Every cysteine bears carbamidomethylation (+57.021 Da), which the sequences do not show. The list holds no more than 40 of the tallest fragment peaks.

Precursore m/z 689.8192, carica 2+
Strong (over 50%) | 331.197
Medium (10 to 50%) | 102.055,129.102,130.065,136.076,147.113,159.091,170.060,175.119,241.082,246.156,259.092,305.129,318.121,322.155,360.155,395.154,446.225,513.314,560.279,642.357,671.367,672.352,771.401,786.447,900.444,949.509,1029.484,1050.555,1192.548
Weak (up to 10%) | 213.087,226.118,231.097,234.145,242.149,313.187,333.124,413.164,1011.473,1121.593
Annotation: 175.12 [y1]; 513.31 [y4]; 642.36 [y5]; 771.40 [y6]; 900.44 [y7]; 1029.48 [y8]; 1192.55 [y9]; 1011.47 [y8-H2O]; 322.16 [a2]; 102.06 [imm. E]; 136.08 [imm. Y]; 159.09 [imm. W]
Hits:
1. WYEEEEPQLR (99%)
Modified residues: none
Formula: C62H87N15O21
Theoretical neutral mass: 1377.6201 Da
Backbone bonds with an ion: 7 of 9
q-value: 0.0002
Protein: Nucleoside diphosphate kinase 6 (NME6, O75414)
Protein positions: 153-162
Order not fixed by the main ion series: P7-L9

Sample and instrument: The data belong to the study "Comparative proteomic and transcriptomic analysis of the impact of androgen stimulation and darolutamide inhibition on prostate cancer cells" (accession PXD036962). The sample analysed here came from Homo sapiens. The sample: strain: VCaP; material: prostate cancer cell line. Proteolysis: trypsin. How were the spectra acquired? On Q Exactive Plus, using HCD.